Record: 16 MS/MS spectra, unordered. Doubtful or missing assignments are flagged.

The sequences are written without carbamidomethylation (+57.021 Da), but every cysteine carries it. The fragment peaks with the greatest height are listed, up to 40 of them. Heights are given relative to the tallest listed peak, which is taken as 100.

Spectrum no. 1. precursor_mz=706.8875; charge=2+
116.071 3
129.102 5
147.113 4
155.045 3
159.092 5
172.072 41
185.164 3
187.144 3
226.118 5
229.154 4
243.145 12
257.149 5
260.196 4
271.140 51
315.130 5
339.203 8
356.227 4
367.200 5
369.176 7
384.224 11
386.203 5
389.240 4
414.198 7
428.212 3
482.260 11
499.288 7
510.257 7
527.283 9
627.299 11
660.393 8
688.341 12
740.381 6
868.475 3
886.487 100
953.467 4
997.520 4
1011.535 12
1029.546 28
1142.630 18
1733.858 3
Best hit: GNVLE[Methyl]PEGTIEIK
Probability correct: 0.90
Other possibilities: nothing close
Share of listed intensity explained: 79%
Precursor neutral mass: 1411.760 Da
Fragment ions: 129.10: y1-H2O+ | 147.11: y1+ | 155.05: b2-NH3+ | 172.07: b2+ | 229.15: internal LE[Methyl]-CO | 243.15: a3+ | 257.15: internal LE[Methyl] | 260.20: y2+ | 271.14: b3+ | 356.23: a4+ | 367.20: b4-NH3+ | 384.22: b4+ | 389.24: y3+ | 499.29: a5+ | 510.26: b5-NH3+ | 527.28: b5+ | 627.30: internal PEGTIE | 660.39: y6+ | 868.48: y8-H2O+ | 886.49: y8+ | 1011.54: y9-H2O+ | 1029.55: y9+ | 1142.63: y10+

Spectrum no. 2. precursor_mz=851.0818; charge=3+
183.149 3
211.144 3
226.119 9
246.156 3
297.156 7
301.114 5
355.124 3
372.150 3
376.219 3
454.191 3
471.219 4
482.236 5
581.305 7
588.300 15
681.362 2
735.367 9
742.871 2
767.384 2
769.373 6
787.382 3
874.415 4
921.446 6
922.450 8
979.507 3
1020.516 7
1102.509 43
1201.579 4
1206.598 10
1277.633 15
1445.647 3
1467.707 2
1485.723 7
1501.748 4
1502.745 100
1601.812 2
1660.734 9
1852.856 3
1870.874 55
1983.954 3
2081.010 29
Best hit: VANGEPLPLSQS[Formyl]EVPMSGHAFEAR
Probability correct: 0.35
Other possibilities: nothing close
Precursor neutral mass: 2550.224 Da
Fragment ions: 183.15: internal PL-CO | 211.14: internal PL | 246.16: y2+ | 297.16: y5++ | 301.11: internal NGE | 372.15: internal ANGE | 454.19: b5-NH3+ | 471.22: b5+ | 681.36: b7+ | 769.37: y7-H2O+ | 787.38: y7+ | 874.42: y8+ | 1102.51: y10+ | 1201.58: y11+ | 1445.65: y13+ | 1660.73: y15+ | 1852.86: y17-H2O+ | 1870.87: y17+ | 1983.95: y18+ | 2081.01: y19+

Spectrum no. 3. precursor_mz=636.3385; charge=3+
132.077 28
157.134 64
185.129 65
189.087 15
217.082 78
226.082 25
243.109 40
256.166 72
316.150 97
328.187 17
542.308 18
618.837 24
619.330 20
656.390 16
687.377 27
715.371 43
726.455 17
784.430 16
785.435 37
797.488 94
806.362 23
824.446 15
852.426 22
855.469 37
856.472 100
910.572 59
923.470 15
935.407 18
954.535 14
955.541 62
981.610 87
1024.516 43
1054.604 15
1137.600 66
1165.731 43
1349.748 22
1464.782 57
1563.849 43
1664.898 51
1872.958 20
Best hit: NQTVDLVLTAHPTQS[Formyl]VR
Probability correct: 0.55
Other possibilities: NQTVDLVLTAHPT[Formyl]QSVR [0.30]
Precursor neutral mass: 1905.994 Da
Fragment ions, taking the likeliest candidate: 226.08: b2-NH3+ | 243.11: b2+ | 316.15: internal TVD | 328.19: internal VDL | 618.84: y11++ | 715.37: y6+ | 824.45: y15-NH3++ | 852.43: y7+ | 923.47: y8+ | 1024.52: y9+ | 1137.60: y10+ | 1349.75: y12+ | 1464.78: y13+ | 1563.85: y14+ | 1664.90: y15+

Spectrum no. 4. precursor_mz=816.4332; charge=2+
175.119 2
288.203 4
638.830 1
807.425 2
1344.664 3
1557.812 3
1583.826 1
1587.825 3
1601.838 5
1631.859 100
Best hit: LLEEAPSPALTAELR + a sodium ion in place of a proton (+21.982 Da) (site open)
Probability correct: 0.40
Other possibilities: nothing close
Precursor neutral mass: 1630.852 Da
Fragment ions: 175.12: y1+ | 288.20: y2+ | 807.43: parent-H2O++ | 1344.66: b13+ | 1631.86: parent+

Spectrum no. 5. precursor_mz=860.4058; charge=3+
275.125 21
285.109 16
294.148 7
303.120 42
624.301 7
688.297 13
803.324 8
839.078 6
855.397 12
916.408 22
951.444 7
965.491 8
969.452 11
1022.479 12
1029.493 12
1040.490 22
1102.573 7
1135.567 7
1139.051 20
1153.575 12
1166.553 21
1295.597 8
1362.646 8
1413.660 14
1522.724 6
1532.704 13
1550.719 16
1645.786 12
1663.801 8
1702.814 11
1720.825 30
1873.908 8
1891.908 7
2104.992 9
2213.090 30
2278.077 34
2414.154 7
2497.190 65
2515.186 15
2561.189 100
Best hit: [Formyl]-HHPGQIEAAAIMEHILDGSSYM[Oxidation]K
Probability correct: 0.85
Other possibilities: nothing close
Share of listed intensity explained: 59%
Precursor neutral mass: 2578.196 Da
Fragment ions: 275.13: a2+ | 285.11: b2-H2O+ | 294.15: y2+ | 303.12: b2+ | 624.30: y6-CH4SO+ | 688.30: y6+ | 803.32: y7+ | 839.08: parent-CH4SO+++ | 916.41: y8+ | 951.44: b9-H2O+ | 965.49: y9-CH4SO+ | 969.45: b9+ | 1022.48: b10-H2O+ | 1029.49: y9+ | 1040.49: b10+ | 1135.57: b11-H2O+ | 1139.05: y21++ | 1153.58: b11+ | 1166.55: y10+ | 1295.60: y11+ | 1413.66: b13+ | 1522.72: a14+ | 1532.70: b14-H2O+ | 1550.72: b14+ | 1645.79: b15-H2O+ | 1663.80: b15+ | 1873.91: b17-H2O+ | 1891.91: b17+ | 2104.99: b20-H2O+ | 2213.09: y21-CH4SO+ | 2414.15: y22+

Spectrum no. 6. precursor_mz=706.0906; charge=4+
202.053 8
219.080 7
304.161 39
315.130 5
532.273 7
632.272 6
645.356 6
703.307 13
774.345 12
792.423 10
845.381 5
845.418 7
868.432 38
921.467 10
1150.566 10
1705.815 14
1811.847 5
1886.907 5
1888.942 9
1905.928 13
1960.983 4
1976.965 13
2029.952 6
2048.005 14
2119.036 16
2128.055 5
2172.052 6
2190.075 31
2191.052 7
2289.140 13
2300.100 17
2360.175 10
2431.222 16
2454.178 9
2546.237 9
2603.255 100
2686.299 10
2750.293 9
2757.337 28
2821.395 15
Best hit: AM[Oxidation]GDAAVAAAASIGYIGVGTVEFLLDER, carrying a calcium ion in place of two protons (+37.947 Da) at an undetermined site
Probability correct: 0.90
Other possibilities: nothing close
Precursor neutral mass: 2820.333 Da
Fragment ions: 219.08: b2+ | 304.16: y2+ | 315.13: internal GDAA | 532.27: y4+ | 632.27: b7+ | 645.36: y5+ | 703.31: b8+ | 774.35: b9+ | 792.42: y6+ | 845.38: b10+ | 1705.82: y15+ | 1905.93: y17+ | 1976.97: y18+ | 2048.01: y19+ | 2119.04: y20+ | 2172.05: y21-H2O+ | 2190.08: y21+ | 2289.14: y22+ | 2360.18: y23+ | 2431.22: y24+ | 2454.18: b26-CH4SO+ | 2546.24: y25+ | 2603.26: y26+ | 2686.30: y27-CH4SO+ | 2750.29: y27+

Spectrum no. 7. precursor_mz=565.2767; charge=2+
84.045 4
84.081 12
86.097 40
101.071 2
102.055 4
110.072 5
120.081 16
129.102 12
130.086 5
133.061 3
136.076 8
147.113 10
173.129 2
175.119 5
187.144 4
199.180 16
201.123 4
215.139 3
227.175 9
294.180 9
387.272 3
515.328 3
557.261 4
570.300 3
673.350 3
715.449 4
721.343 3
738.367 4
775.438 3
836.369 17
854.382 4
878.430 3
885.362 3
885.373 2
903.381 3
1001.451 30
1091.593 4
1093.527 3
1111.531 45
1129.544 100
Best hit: LILDVEDFK, carrying a calcium ion in place of two protons (+37.947 Da) at an undetermined site
Probability correct: 0.90
Other possibilities: nothing close
Precursor neutral mass: 1128.539 Da
Fragment ions: 84.08: imm. K-NH3 | 86.10: imm. L/I | 120.08: imm. F | 129.10: y1-H2O+ | 130.09: y1-NH3+ | 147.11: y1+ | 199.18: a2+ | 227.18: b2+ | 294.18: y2+ | 721.34: b6+ | 836.37: b7+ | 885.36: y7-H2O+ | 903.38: y7+ | 1129.54: parent+

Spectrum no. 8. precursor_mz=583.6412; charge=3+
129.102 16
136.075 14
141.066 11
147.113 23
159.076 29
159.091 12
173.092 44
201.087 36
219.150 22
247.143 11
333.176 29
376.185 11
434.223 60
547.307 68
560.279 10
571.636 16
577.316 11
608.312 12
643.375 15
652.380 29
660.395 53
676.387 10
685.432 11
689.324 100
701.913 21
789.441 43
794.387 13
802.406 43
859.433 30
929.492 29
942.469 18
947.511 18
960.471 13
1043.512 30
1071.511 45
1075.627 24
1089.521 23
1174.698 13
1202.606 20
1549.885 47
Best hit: [Formyl]-FVREELGTELLTGEK
Probability correct: 0.30
Other possibilities: nothing close
Precursor neutral mass: 1747.902 Da
Fragment ions: 129.10: y1-H2O+ | 141.07: internal GT-H2O | 147.11: y1+ | 159.08: internal GT | 247.14: a2+ | 333.18: y3+ | 434.22: y4+ | 547.31: y5+ | 560.28: b4+ | 643.38: y6-NH3+ | 660.40: y6+ | 689.32: b5+ | 789.44: y7+ | 802.41: b6+ | 859.43: b7+ | 929.49: y9-H2O+ | 942.47: b8-H2O+ | 947.51: y9+ | 960.47: b8+ | 1071.51: b9-H2O+ | 1089.52: b9+ | 1202.61: b10+

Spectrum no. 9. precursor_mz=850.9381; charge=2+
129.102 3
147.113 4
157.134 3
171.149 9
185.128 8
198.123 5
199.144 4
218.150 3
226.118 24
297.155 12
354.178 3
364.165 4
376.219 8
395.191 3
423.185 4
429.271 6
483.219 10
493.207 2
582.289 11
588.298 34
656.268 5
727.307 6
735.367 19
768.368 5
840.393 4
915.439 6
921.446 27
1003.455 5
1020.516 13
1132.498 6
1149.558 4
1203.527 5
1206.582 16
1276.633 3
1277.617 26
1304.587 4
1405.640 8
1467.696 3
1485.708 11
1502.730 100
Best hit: VVPQAGQ[Deamidated]VWFPDSAAK
Probability correct: 0.99
Other possibilities: nothing close
Share of listed intensity explained: 79%
Precursor neutral mass: 1699.862 Da
Fragment ions: 129.10: y1-H2O+ | 147.11: y1+ | 171.15: a2+ | 198.12: internal PQ-CO | 199.14: b2+ | 218.15: y2+ | 226.12: internal PQ | 297.16: internal PQA | 354.18: internal PQAG | 376.22: y4+ | 483.22: internal PQAGQ[Deamidated] | 582.29: internal PQAGQ[Deamidated]V | 588.30: y6+ | 735.37: y7+ | 921.45: y8+ | 1020.52: y9+ | 1149.56: y10+ | 1206.58: y11+ | 1277.62: y12+ | 1485.71: y14-NH3+ | 1502.73: y14+

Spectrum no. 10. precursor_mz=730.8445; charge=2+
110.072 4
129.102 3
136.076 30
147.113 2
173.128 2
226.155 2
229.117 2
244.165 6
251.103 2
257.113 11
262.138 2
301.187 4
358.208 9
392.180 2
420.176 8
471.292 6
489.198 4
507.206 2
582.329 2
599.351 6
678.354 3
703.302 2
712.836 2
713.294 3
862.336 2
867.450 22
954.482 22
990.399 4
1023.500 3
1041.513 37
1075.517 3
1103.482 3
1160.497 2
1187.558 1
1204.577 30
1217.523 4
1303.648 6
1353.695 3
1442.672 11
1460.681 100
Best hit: [Formyl]-EVYSSHMQLGGPK
Probability correct: 0.90
Other possibilities: nothing close
Share of listed intensity explained: 92%
Precursor neutral mass: 1459.674 Da
Fragment ions: 110.07: imm. H | 129.10: y1-H2O+ | 136.08: imm. Y | 147.11: y1+ | 226.16: y2-H2O+ | 229.12: a2+ | 244.17: y2+ | 251.10: internal YS | 257.11: b2+ | 301.19: y3+ | 358.21: y4+ | 392.18: a3+ | 420.18: b3+ | 471.29: y5+ | 489.20: b4-H2O+ | 507.21: b4+ | 582.33: y6-NH3+ | 599.35: y6+ | 713.29: b6-H2O+ | 862.34: b7+ | 867.45: y8+ | 954.48: y9+ | 990.40: b8+ | 1023.50: y10-H2O+ | 1041.51: y10+ | 1103.48: b9+ | 1160.50: b10+ | 1187.56: y11-NH3+ | 1204.58: y11+ | 1217.52: b11+ | 1303.65: y12+ | 1460.68: parent+

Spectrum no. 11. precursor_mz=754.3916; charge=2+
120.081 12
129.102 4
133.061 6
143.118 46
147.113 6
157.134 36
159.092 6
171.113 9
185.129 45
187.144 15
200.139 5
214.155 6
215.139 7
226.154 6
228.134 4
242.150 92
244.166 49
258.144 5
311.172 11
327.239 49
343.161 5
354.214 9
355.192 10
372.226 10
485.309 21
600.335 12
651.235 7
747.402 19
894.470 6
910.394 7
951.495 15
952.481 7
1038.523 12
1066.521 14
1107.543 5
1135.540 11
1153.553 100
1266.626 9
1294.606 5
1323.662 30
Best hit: LAGISS[Formyl]GFFDLQPK
Probability correct: 0.80
Other possibilities: LAGIS[Formyl]SGFFDLQPK [0.10]
From protein: Phenylalanine ammonia-lyase 1 (PAL1, P35510)
Species: Arabidopsis thaliana
Precursor neutral mass: 1506.769 Da
Fragment ions, taking the likeliest candidate: 120.08: imm. F | 129.10: y1-H2O+ | 143.12: internal GI-CO | 147.11: y1+ | 157.13: a2+ | 171.11: internal GI | 185.13: b2+ | 214.16: a3+ | 226.15: y2-H2O+ | 242.15: b3+ | 244.17: y2+ | 258.14: internal GIS | 354.21: y3-H2O+ | 372.23: y3+ | 485.31: y4+ | 600.34: y5+ | 747.40: y6+ | 894.47: y7+ | 951.50: y8+ | 1066.52: y9+ | 1135.54: y10-H2O+ | 1153.55: y10+ | 1266.63: y11+ | 1323.66: y12+

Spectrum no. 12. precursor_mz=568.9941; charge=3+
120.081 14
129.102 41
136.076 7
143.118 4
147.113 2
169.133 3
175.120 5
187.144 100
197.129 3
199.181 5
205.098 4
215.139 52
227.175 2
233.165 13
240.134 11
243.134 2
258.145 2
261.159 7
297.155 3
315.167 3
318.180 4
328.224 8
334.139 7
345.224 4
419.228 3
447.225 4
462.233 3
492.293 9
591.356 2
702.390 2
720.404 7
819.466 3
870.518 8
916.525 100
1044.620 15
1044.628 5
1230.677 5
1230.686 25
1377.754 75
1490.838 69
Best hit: TLLFGEKPVT[Formyl]VFGIR
Probability correct: 0.90
Other possibilities: nothing close
Share of listed intensity explained: 88%
Precursor neutral mass: 1703.960 Da
Fragment ions: 120.08: imm. F | 175.12: y1+ | 187.14: a2+ | 197.13: b2-H2O+ | 199.18: internal LL-CO | 205.10: internal FG | 215.14: b2+ | 227.18: internal LL | 233.17: internal LF-CO | 240.13: internal EK-H2O | 258.15: internal EK | 261.16: internal LF | 297.16: internal GEK-H2O | 315.17: internal GEK | 318.18: internal LFG | 328.22: b3+ | 334.14: internal FGE | 345.22: y3+ | 447.23: internal LFGE | 462.23: internal FGEK | 492.29: y4+ | 591.36: y5+ | 702.39: y6-H2O+ | 720.40: y6+ | 819.47: y7+ | 916.53: y8+ | 1044.62: y9+ | 1230.69: y11+ | 1377.75: y12+ | 1490.84: y13+

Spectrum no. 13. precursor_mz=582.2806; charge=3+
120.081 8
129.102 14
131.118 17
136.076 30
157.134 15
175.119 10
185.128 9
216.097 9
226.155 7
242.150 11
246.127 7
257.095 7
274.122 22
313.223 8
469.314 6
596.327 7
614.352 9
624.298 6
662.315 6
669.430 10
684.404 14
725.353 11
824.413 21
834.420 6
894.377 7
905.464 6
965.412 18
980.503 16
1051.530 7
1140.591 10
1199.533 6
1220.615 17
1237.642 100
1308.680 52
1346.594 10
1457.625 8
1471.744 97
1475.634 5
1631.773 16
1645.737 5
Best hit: no peptide assigned
Precursor neutral mass: 1743.820 Da

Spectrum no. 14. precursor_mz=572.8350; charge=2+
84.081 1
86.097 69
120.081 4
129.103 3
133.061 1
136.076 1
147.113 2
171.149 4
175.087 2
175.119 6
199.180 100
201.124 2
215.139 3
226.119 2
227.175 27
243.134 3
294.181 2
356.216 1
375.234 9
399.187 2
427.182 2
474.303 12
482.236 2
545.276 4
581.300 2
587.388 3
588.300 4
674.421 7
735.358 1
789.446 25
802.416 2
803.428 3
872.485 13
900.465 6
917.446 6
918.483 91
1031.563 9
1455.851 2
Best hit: LIES[Formyl]SIVSIR
Probability correct: 0.90
Other possibilities: nothing close
Share of listed intensity explained: 84%
Precursor neutral mass: 1143.655 Da
Fragment ions: 86.10: imm. L/I | 175.12: y1+ | 199.18: a2+ | 201.12: internal SI | 215.14: internal IE-CO | 227.18: b2+ | 243.13: internal IE | 356.22: b3+ | 375.23: y3+ | 474.30: y4+ | 587.39: y5+ | 674.42: y6+ | 789.45: y7+ | 918.48: y8+ | 1031.56: y9+

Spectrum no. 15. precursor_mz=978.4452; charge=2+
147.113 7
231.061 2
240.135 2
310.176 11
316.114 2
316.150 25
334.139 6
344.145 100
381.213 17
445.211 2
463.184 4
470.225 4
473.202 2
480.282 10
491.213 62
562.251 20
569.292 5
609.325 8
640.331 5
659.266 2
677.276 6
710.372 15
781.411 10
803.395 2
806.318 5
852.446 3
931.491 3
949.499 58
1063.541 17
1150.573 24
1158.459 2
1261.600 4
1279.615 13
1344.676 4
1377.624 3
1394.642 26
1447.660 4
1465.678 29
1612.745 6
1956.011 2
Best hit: [Formyl]-SDLFADESNPAATEVAYK
Probability correct: 0.80
Other possibilities: S[Formyl]DLFADESNPAATEVAYK [0.10]
Precursor neutral mass: 1954.876 Da
Fragment ions, taking the likeliest candidate: 147.11: y1+ | 231.06: b2+ | 240.14: internal PAA | 310.18: y2+ | 316.11: internal ADE | 316.15: a3+ | 334.14: internal FAD | 344.15: b3+ | 381.21: y3+ | 463.18: internal FADE | 470.23: internal PAATE | 473.20: b4-H2O+ | 480.28: y4+ | 491.21: b4+ | 562.25: b5+ | 569.29: internal PAATEV | 609.33: y5+ | 659.27: b6-H2O+ | 677.28: b6+ | 710.37: y6+ | 781.41: y7+ | 806.32: b7+ | 852.45: y8+ | 931.49: y9-H2O+ | 949.50: y9+ | 1063.54: y10+ | 1150.57: y11+ | 1158.46: b11-NH3+ | 1261.60: y12-H2O+ | 1279.62: y12+ | 1377.62: y13-NH3+ | 1394.64: y13+ | 1447.66: y14-H2O+ | 1465.68: y14+ | 1612.75: y15+

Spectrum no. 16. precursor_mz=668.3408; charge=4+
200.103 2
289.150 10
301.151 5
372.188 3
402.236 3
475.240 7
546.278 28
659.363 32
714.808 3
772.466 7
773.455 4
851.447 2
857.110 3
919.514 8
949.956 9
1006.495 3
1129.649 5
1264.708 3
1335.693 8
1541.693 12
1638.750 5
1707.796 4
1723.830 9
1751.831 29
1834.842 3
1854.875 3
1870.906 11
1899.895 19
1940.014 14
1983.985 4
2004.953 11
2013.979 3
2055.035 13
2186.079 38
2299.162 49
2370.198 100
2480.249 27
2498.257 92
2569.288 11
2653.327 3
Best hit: TAQALMDFNREELPLFILANWR + a sodium ion in place of a proton (+21.982 Da) (site open)
Probability correct: 0.90
Other possibilities: nothing close
Precursor neutral mass: 2669.334 Da
Fragment ions: 200.10: internal AQ | 301.15: b3+ | 372.19: b4+ | 475.24: y3+ | 546.28: y4+ | 659.36: y5+ | 714.81: b12++ | 857.11: y21+++ | 919.51: y7+ | 949.96: b16++ | 1006.50: b17++ | 1129.65: y9+ | 1541.69: b13+ | 1638.75: b14+ | 1723.83: a15+ | 1751.83: b15+ | 1940.01: y15+ | 2055.04: y16+ | 2186.08: y17+ | 2299.16: y18+ | 2370.20: y19+ | 2480.25: y20-H2O+ | 2498.26: y20+ | 2569.29: y21+

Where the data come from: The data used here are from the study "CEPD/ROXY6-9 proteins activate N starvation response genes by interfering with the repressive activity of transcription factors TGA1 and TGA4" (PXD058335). Species: Arabidopsis thaliana. Protein cleavage by trypsin. Instrument of acquisition: Q Exactive HF. Charge deconvolution was applied to those fragments whose charge was readable.